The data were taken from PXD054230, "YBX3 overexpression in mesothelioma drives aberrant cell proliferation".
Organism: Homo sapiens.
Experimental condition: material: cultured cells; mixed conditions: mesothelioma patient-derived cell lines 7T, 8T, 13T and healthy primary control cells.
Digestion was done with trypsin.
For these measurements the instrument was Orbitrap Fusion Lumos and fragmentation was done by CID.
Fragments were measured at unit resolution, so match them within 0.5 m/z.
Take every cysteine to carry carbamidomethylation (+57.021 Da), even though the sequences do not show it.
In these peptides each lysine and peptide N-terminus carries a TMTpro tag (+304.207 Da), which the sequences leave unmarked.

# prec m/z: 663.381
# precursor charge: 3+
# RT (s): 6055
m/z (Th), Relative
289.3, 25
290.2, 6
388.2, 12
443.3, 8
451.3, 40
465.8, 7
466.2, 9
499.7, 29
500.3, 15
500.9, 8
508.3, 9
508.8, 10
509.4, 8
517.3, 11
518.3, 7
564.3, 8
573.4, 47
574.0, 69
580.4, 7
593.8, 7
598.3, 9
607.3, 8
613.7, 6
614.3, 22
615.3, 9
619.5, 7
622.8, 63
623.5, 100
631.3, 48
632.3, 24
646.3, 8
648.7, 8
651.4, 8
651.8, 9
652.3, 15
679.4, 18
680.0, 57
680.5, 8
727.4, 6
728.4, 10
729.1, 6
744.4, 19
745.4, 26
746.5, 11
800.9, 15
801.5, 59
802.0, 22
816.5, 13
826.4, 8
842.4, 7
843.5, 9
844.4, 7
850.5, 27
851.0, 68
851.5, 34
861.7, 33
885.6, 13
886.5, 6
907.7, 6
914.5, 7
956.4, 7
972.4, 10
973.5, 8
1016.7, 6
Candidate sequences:
- ILDVASLEVLNEVNR (0.99)
Modifications: only the fixed ones | Elemental formula: C81[13C]7H151N21[15N]2O28 | Protein match: Stalled ribosome sensor GCN1 (GCN1, Q92616) | Species: Homo sapiens | Precursor neutral mass: 1987.121 Da | Order not fixed by the main ion series: I1-D3, S6-L7
Identified fragments: 289.3 [y(2)]; 388.2 [y(3)]; 517.3 [y(4)]; 631.3 [y(5)]; 744.4 [y(6)]; 843.5 [y(7)]; 972.4 [y(8)]; 646.3 [b(3)]; 745.4 [b(4)]; 816.5 [b(5)]; 1016.7 [b(7)]; 508.8 [b(7)++]; 573.4 [b(8)++]; 679.4 [b(10)++]; 800.9 [b(12)++]; 850.5 [b(13)++]; 907.7 [b(14)++]; 826.4 [y(7)-NH3]; 885.6 [b(6)-H2O]; 564.3 [b(8)-H2O++]; 622.8 [b(9)++ or y(11)++]; 632.3 [y(5) iso1]; 746.5 [b(4) iso1]; 886.5 [b(6)-H2O iso1]